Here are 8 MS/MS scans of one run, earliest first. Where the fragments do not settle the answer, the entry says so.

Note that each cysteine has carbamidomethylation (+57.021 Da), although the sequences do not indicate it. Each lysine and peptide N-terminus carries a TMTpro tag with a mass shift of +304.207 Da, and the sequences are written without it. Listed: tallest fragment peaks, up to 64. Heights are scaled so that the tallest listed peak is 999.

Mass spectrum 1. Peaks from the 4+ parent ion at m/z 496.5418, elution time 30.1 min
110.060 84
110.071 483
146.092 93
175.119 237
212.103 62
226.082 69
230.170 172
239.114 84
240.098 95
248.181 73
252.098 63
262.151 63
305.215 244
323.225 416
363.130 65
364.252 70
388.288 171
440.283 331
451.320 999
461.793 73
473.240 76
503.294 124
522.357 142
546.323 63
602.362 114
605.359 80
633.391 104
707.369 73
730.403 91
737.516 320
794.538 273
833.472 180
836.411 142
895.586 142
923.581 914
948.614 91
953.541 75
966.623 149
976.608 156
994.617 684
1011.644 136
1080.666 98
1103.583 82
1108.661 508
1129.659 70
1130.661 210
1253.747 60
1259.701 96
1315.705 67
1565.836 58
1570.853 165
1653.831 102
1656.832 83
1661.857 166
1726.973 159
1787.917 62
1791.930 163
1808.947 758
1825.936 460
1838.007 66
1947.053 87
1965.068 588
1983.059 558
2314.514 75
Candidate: KGEANQN(-nh3)QAK
Estimated confidence: about even, 40%
Alternative assignments: KGEANQNQ(-nh3)AK [less likely, 30%]
Fragment matches (top candidate): 305.215 (cleaved tag), 451.320 (y1+), 522.357 (y2+), 546.323 (b5-NH3++), 633.391 (y3-NH3+), 730.403 (y4-NH3+), 737.516 (b1+), 794.538 (b2+), 895.586 (a3+), 923.581 (b3+), 966.623 (a4+), 976.608 (b4-H2O+), 994.617 (b4+), 1080.666 (a5+), 1108.661 (b5+)

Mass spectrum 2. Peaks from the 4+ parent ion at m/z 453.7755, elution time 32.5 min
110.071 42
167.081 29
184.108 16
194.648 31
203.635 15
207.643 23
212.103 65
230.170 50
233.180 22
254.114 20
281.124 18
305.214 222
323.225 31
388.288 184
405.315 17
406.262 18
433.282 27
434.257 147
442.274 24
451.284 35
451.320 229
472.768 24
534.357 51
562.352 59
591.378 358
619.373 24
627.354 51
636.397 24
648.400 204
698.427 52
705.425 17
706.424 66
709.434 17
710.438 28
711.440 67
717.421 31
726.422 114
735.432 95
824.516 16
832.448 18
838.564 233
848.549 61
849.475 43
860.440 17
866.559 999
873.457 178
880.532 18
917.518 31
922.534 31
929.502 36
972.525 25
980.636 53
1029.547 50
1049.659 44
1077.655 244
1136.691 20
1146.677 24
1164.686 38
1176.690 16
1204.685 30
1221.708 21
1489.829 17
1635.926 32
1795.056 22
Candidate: EKPNSGGT(-h2o)K
Estimated confidence: highly likely, 90%
Alternative assignments: none
Fragment matches: 184.108 (internal PN-CO), 212.103 (internal PN), 305.214 (cleaved tag), 406.262 (a1+), 434.257 (b1+), 451.320 (y1+), 534.357 (y2+), 591.378 (y3+), 648.400 (y4+), 717.421 (y5-H2O+), 735.432 (y5+), 832.448 (y6-NH3+), 838.564 (a2+), 848.549 (b2-H2O+), 849.475 (y6+), 866.559 (b2+), 929.502 (y7-NH3+), 1049.659 (a4+), 1077.655 (b4+), 1136.691 (a5+), 1146.677 (b5-H2O+), 1164.686 (b5+), 1204.685 (b6-NH3+), 1221.708 (b6+)

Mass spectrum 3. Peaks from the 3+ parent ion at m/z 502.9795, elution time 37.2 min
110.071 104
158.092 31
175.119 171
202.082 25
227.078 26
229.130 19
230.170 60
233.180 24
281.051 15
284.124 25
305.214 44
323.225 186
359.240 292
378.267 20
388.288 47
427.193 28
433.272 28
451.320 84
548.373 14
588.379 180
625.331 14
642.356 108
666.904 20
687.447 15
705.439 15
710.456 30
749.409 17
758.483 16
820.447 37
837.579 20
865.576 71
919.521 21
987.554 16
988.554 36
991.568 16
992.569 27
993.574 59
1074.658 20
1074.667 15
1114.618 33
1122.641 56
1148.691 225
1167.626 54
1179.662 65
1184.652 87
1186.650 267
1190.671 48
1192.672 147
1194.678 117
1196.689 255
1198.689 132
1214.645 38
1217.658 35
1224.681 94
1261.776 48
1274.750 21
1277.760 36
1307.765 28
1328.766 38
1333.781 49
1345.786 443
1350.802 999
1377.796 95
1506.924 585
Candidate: QKPADLAR
Estimated confidence: almost certain, 98%
Alternative assignments: none
Fragment matches: 158.092 (y1-NH3+), 175.119 (y1+), 229.130 (y2-NH3+), 305.214 (cleaved tag), 359.240 (y3+), 433.272 (b1+), 625.331 (y6-NH3+), 642.356 (y6+), 666.904 (b7++), 837.579 (a2+), 865.576 (b2+), 1074.658 (y7+), 1148.691 (b5+), 1261.776 (b6+), 1506.924 (p+)

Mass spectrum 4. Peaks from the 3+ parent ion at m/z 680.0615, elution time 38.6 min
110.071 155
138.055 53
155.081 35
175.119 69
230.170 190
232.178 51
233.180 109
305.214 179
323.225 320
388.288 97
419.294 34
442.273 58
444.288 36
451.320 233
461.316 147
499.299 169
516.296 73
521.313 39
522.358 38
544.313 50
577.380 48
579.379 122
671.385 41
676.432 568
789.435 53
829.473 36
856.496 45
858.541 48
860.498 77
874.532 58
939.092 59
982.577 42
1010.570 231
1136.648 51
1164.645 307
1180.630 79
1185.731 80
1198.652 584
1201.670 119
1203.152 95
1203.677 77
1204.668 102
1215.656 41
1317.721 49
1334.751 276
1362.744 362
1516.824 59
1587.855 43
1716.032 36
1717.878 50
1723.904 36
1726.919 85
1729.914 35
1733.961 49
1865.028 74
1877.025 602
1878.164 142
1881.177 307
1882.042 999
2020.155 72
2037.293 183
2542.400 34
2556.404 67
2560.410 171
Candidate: RPPGSGPGPGPTPGAK
Estimated confidence: almost certain, 99%
Alternative assignments: none
Fragment matches: 305.214 (cleaved tag), 451.320 (y1+), 461.316 (b1+), 522.358 (y2+), 579.379 (y3+), 676.432 (y4+), 789.435 (y15++), 856.496 (b6+), 874.532 (y6+), 982.577 (a8+), 1010.570 (b8+), 1136.648 (a10+), 1164.645 (b10+), 1334.751 (a12+), 1362.744 (b12+), 1516.824 (b14+), 1587.855 (b15+)

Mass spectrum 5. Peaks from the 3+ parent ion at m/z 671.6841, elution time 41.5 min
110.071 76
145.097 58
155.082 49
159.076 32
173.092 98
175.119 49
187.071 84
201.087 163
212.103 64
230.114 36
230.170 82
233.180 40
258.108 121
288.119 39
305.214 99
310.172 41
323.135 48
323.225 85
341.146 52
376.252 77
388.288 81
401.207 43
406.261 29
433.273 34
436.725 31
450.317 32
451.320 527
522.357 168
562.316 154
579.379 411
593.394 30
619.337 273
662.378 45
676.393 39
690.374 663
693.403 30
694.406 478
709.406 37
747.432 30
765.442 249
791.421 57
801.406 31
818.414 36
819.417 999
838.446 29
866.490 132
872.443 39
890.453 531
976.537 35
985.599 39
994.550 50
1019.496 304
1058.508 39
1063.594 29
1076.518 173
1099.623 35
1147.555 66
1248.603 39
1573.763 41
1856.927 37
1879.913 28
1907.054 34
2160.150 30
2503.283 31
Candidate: AGEGAEAEGATADGAK
Estimated confidence: almost certain, 99%
Alternative assignments: none
Fragment matches: 145.097 (internal AT-CO), 155.082 (internal AT-H2O), 159.076 (internal GE-CO), 173.092 (internal AT), 187.071 (internal GE), 201.087 (internal AE), 212.103 (internal GAT-H2O), 230.114 (internal GAT), 258.108 (internal EGA), 288.119 (internal TAD), 305.214 (cleaved tag), 376.252 (b1+), 433.273 (b2+), 451.320 (y1+), 522.357 (y2+), 562.316 (b3+), 579.379 (y3+), 619.337 (b4+), 662.378 (a5+), 676.393 (y4-H2O+), 690.374 (b5+), 694.406 (y4+), 747.432 (y5-H2O+), 765.442 (y5+), 791.421 (a6+), 801.406 (b6-H2O+), 819.417 (b6+), 866.490 (y6+), 872.443 (b7-H2O+), 890.453 (b7+), 976.537 (y8-H2O+), 994.550 (y8+), 1019.496 (b8+), 1058.508 (b9-H2O+), 1076.518 (b9+), 1147.555 (b10+), 1248.603 (b11+)

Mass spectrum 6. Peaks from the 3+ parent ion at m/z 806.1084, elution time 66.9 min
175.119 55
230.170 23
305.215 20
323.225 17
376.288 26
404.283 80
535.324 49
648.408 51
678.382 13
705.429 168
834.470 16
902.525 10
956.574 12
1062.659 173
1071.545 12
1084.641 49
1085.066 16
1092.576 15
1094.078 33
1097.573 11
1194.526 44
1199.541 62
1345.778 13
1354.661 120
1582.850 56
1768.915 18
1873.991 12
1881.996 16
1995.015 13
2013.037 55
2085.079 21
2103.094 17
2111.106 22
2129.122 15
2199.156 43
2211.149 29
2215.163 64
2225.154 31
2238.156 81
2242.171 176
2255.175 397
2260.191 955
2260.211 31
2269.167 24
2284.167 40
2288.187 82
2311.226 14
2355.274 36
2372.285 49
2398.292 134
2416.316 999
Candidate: no reliable match

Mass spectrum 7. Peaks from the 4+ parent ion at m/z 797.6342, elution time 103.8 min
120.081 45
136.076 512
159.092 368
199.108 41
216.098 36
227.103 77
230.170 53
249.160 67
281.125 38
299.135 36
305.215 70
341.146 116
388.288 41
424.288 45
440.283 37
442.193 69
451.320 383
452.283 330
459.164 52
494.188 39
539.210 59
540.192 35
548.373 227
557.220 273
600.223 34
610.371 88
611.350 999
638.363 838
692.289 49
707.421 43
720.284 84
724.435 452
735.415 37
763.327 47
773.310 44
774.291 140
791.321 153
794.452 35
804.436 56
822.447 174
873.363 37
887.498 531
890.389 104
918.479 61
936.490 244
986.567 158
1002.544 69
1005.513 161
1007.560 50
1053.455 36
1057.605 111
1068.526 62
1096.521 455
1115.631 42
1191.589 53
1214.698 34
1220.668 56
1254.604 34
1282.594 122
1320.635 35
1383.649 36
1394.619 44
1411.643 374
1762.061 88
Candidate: FWPSNCWEPENTDYAVYLCK
Estimated confidence: almost certain, 99%
Alternative assignments: none
Fragment matches: 120.081 (imm(F)), 136.076 (imm(Y)), 159.092 (imm(W)), 199.108 (internal EP-CO), 216.098 (internal NT), 227.103 (internal EP), 281.125 (internal PSN-H2O), 299.135 (internal PSN), 305.215 (cleaved tag), 341.146 (internal PEN), 424.288 (a1+), 442.193 (internal PENT), 451.320 (y1+), 452.283 (b1+), 459.164 (internal PSNC), 494.188 (internal NTDY), 557.220 (internal PENTD), 610.371 (a2+), 611.350 (y2+), 638.363 (b2+), 707.421 (a3+), 720.284 (internal PENTDY), 724.435 (y3+), 735.415 (b3+), 774.291 (internal PSNCWE), 794.452 (a4+), 804.436 (b4-H2O+), 822.447 (b4+), 887.498 (y4+), 918.479 (b5-H2O+), 936.490 (b5+), 986.567 (y5+), 1057.605 (y6+), 1068.526 (a6+), 1096.521 (b6+), 1220.668 (y7+), 1254.604 (a7+), 1282.594 (b7+), 1383.649 (a8+), 1394.619 (b8-NH3+), 1411.643 (b8+)

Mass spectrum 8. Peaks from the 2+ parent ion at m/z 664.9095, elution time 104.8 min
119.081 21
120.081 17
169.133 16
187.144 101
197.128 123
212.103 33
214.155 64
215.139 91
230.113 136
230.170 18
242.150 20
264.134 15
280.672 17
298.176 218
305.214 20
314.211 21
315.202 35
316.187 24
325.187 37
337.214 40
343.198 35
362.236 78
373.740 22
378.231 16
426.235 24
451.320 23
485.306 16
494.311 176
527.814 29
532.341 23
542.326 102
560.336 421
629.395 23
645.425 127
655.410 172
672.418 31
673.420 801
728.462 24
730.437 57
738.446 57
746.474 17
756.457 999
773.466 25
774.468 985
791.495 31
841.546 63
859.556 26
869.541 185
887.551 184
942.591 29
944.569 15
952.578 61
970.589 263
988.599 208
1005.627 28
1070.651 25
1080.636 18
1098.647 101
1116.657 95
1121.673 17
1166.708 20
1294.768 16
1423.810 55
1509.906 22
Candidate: none found

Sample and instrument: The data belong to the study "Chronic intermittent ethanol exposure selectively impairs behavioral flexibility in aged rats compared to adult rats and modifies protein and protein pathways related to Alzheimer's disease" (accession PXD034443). Species of origin: Rattus norvegicus. Sample conditions: material: hippocampus; time: young adult (8 weeks old at start); tmt mix: ethanol gavage and water gavage rats; fraction: 8. The digesting enzyme was trypsin. These spectra were measured on Q Exactive HF.